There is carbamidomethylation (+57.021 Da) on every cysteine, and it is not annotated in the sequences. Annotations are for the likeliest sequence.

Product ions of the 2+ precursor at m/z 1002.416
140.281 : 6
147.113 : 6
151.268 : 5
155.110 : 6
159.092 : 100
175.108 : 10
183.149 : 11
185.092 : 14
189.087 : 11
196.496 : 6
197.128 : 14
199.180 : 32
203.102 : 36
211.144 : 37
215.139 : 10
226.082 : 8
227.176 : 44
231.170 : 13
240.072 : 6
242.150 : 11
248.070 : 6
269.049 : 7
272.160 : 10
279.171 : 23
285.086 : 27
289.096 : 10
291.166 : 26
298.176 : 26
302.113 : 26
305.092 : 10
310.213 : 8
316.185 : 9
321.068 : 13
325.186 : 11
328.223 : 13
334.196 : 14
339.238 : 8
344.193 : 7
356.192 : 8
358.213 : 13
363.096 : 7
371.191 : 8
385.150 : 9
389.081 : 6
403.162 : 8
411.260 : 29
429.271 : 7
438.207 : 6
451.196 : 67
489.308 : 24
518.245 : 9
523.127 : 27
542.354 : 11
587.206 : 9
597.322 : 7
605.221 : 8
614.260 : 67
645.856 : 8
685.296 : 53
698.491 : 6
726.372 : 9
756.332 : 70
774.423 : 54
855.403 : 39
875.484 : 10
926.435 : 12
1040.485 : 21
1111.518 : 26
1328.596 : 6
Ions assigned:
y1 +K	147.113
y3 +GS	291.166
y4 +C	451.196
y5 +Y	614.260
y6 +A	685.296
y7 +A	756.332
y8 +V	855.403
y9 +A	926.435
y10 +N	1040.485
y11 +A	1111.518
b3 +DTW	403.162
b5 +DS	605.221
b3-H2O	385.150
b5-H2O	587.206
a2	189.087
internal-AVA	242.150
internal-SC	248.070
internal-CQ	289.096
internal-WD	302.113
internal-CGS	305.092
internal-ANAV	356.192
internal-DSC	363.096
Imm-W	159.092
Best candidate: DTWDSCQANAVAAYCGSK
Certainty: 95%
Competing matches: n/a
Mods: only the fixed ones
Backbone bonds with an ion: 12 of 17
Species: Saccharomyces cerevisiae
Neutral mass: 2002.817 Da
Residues the ladder does not order: D1-W3, D4-S5, C6-Q7, G16-S17

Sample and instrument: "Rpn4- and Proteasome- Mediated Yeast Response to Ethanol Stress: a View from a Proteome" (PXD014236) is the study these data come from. The sample originates from Saccharomyces cerevisiae. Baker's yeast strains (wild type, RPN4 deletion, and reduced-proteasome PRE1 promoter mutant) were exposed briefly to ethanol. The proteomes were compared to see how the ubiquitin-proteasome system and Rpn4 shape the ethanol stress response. Recorded for this sample: medium: YPD. Protease: trypsin. These spectra were measured on Q Exactive HF.